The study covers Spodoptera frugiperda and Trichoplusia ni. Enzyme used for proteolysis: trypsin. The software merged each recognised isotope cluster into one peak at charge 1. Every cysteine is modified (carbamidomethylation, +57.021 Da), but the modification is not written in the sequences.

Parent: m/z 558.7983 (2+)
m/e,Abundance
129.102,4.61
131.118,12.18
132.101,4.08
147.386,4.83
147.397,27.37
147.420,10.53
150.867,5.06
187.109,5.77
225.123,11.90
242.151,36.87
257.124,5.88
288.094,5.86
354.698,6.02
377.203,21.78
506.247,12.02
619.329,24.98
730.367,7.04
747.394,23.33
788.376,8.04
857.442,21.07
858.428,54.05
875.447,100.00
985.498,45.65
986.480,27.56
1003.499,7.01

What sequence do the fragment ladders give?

For the precursor at m/z 558.7983 in charge state 2+, the neutral mass is 1115.582 Da.

With water plus a proton (19.018) as the starting point, the y ladder from the C-terminus reads:
y ion 377.203: +358.185 = a stretch of undetermined residues
y ion 506.247: +129.044 = E
y ion 619.329: +113.082 = L/I
y ion 747.394: +128.065 = Q
y ion 875.447: +128.053 = Q
y ion 1003.499: +128.052 = Q
Gap between the last y ion and the whole peptide (MH+): 113.09 = L/I

Result: LQQQLE<gap 358.185>, incomplete where a mass is shown. Mass does not tell L from I, so L stands for either.

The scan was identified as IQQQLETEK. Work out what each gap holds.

358.185 Da is TEK, whose residues add up to 358.185.
Peptide mass: 1115.582 Da (calculated).

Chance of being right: 0.99
Ion assignments: {"377.203": "y(3)", "506.247": "y(4)", "619.329": "y(5)", "747.394": "y(6)", "875.447": "y(7)", "1003.499": "y(8)", "242.151": "b(2)", "129.102": "y(1)-H2O", "730.367": "y(6)-NH3", "857.442": "y(7)-H2O", "858.428": "y(7)-NH3", "985.498": "y(8)-H2O", "986.480": "y(8)-NH3", "225.123": "b(2)-NH3", "257.124": "internal-QQ"}